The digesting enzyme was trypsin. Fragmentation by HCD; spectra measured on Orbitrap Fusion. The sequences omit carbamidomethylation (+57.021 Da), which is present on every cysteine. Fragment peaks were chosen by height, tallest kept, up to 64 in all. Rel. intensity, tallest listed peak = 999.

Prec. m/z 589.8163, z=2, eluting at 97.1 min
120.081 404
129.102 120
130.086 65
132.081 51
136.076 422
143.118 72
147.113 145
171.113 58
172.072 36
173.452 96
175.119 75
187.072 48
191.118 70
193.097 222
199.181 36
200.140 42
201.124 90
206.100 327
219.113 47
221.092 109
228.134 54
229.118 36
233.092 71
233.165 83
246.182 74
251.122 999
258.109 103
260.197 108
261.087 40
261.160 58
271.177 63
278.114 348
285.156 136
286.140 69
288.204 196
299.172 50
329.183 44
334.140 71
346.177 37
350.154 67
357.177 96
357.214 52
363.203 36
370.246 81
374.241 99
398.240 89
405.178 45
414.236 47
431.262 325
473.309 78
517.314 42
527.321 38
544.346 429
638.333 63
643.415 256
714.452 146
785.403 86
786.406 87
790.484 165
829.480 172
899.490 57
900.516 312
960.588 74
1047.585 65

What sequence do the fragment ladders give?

A neutral mass of 1177.618 Da follows from the precursor at m/z 589.8163 with charge 2+.

Reading the y ions from the C-terminus, with water plus a proton (19.018) as the start:
y1 147.113: +128.095 = K
y2 260.197: +113.084 = L/I
y3 374.241: +114.044 = N
y4 431.262: +57.021 = G
y5 544.346: +113.084 = L/I
y6 643.415: +99.069 = V
y7 714.452: +71.037 = A
y8 829.480: +115.028 = D
y9 900.516: +71.036 = A
y10 1047.585: +147.069 = F
Subtract the last y ion from the whole peptide (MH+): 131.04 = M

MFADAVLGNLK matches; calculated mass 1177.617 Da. Note that the steps do not separate L from I.

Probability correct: 99%
Fragment annotation: 251.122 is a2 | 544.346 is y5 | 120.081 is F immonium | 431.262 is y4 | 900.516 is y9 | 643.415 is y6 | 829.480 is y8 | 714.452 is y7 | 147.113 is y1 | 285.156 is internal LGN | 129.102 is y1-H2O | 260.197 is y2 | 258.109 is internal ADA | 374.241 is y3 | 357.177 is internal ADAV | 398.240 is internal LGNL | 143.118 is internal AV-CO | 334.140 is internal FAD | 191.118 is internal FA-CO | 286.140 is internal DAV | 350.154 is b3 | 1047.585 is y10 | 130.086 is y1-NH3 | 171.113 is internal AV | 228.134 is internal NL | 357.214 is y3-NH3 | 187.072 is internal AD | 219.113 is internal FA | 414.236 is y4-NH3 | 405.178 is internal FADA | 200.140 is internal NL-CO | 527.321 is y5-NH3 | 172.072 is internal GN